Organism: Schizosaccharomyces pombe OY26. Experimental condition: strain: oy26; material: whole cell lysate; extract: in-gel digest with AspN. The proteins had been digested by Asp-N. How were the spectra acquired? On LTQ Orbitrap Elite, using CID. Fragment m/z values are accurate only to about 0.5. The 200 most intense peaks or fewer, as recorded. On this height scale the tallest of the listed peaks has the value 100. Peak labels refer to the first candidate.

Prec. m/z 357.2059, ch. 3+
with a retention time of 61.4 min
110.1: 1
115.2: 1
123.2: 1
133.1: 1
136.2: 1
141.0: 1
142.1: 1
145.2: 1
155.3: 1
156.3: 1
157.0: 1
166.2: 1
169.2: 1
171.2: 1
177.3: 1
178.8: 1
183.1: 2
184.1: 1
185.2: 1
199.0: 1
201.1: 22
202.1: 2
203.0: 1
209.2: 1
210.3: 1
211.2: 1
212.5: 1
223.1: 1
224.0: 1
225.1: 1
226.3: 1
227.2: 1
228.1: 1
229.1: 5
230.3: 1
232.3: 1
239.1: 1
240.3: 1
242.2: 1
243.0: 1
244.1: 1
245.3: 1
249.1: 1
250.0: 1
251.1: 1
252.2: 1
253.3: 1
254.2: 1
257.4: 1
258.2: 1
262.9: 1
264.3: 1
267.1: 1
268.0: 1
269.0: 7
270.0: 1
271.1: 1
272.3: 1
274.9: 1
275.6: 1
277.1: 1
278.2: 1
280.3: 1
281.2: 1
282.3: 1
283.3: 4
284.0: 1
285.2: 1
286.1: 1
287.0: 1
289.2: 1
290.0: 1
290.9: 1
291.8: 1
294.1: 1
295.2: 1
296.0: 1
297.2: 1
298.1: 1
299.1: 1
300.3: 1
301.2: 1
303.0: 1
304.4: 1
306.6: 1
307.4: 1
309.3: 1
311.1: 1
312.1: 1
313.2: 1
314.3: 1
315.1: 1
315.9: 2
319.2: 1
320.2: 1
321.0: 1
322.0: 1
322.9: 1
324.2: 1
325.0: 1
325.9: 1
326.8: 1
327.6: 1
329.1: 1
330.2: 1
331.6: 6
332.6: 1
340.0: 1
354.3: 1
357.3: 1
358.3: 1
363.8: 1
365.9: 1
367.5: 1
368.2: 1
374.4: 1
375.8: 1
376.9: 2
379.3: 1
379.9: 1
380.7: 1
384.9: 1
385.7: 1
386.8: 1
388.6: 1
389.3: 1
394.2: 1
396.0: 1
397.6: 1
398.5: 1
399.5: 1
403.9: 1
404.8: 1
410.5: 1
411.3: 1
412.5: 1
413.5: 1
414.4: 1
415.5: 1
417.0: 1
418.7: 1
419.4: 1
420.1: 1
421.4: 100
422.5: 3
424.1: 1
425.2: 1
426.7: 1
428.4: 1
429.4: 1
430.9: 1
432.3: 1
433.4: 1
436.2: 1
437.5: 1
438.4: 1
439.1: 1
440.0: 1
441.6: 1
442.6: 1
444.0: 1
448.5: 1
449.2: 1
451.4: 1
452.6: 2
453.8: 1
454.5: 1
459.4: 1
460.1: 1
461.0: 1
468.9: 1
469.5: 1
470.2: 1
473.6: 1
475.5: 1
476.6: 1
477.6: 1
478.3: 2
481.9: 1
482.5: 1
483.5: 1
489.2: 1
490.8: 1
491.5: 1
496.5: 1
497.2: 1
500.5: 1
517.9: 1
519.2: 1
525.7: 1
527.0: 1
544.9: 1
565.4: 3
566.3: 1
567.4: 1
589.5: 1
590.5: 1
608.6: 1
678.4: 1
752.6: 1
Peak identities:
  565.4 y5
  283.3 y5²⁺
  421.4 y7²⁺ +YL
  229.1 b2 +DI
  201.1 a2
  566.3 y5 M+1
Match: DIYLHKPLA, very high, 98%
PTMs: none
Formula: C51H80N12O13
Theoretical neutral mass: 1068.5968 Da
Precursor mass error: -0.8 ppm
Backbone bonds with an ion: 2 of 8
Protein: Tripeptidyl-peptidase 2 homolog (tpp2, Q9UT05)
Protein positions: 223-231
Precursor neutral mass: 1068.596 Da
Order taken from the database: D1-I2, Y3-L4, H5-A9